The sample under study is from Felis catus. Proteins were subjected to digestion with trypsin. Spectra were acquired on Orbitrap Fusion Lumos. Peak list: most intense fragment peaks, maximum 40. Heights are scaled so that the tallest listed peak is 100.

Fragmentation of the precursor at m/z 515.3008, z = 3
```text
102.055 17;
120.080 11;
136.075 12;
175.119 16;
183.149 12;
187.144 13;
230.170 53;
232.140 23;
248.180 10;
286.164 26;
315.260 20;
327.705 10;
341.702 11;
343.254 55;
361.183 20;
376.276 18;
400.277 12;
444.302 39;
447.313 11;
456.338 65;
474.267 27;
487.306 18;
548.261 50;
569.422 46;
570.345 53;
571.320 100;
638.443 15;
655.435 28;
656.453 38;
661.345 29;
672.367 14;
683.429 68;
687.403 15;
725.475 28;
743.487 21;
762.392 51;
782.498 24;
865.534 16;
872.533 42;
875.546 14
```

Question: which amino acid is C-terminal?
It is arginine (R).

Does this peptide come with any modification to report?
Yes. Present: a TMT 6/10/11-plex tag on the N-terminus.

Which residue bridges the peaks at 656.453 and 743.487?
Observed 87.034, residue mass 87.032, matched to serine (S).

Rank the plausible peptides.
(tmt)-LLLSSETPIEGR
Est. probability: 99%

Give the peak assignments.
y1+ 175.119; y2+ 232.140; y3+ 361.183; y4+ 474.267; y5+ 571.320; y5++ 286.164; y6+ 672.367; b1+ 343.254; b2+ 456.338; b3+ 569.422; b4+ 656.453; b5+ 743.487; b6+ 872.533; b4-H2O+ 638.443; b5-H2O+ 725.475; a1+ 315.260; imm. E 102.055; whole tag 230.170

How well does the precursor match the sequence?
From the calculated m/z, 515.3013, an error of -0.9 ppm follows.

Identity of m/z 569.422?
It is b3+ at m/z 569.422: the first 3 residues (LLL), charge 1+.